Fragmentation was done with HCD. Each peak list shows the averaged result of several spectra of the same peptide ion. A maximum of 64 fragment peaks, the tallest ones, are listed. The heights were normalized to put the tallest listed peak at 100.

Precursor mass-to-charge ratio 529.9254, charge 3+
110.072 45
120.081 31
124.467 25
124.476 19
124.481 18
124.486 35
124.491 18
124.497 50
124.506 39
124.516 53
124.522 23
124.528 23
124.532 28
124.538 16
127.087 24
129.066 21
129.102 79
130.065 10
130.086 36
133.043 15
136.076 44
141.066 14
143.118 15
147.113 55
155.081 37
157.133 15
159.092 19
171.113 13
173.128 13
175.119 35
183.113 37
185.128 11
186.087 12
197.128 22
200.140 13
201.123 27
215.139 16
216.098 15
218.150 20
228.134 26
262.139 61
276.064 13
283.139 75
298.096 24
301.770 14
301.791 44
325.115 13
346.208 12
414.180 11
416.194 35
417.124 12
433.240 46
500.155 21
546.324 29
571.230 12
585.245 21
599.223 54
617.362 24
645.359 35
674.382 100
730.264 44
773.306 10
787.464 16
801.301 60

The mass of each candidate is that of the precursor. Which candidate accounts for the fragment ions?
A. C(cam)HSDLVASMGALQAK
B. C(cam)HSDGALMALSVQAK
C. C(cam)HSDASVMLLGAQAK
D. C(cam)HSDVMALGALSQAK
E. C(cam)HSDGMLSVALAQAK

Option D.

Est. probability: 0.99
Annotation:
  674.382 y7
  129.102 y1-H2O
  801.301 b7
  147.113 y1
  599.223 b5
  433.240 y4
  110.072 imm H
  730.264 b6
  130.086 y1-NH3
  546.324 y5
  201.123 y2-NH3
  617.362 y6
  298.096 b2
  500.155 b4
  218.150 y2
  787.464 y8
  133.043 a1
  200.140 y2-H2O
  346.208 y3
  571.230 a5
  773.306 a7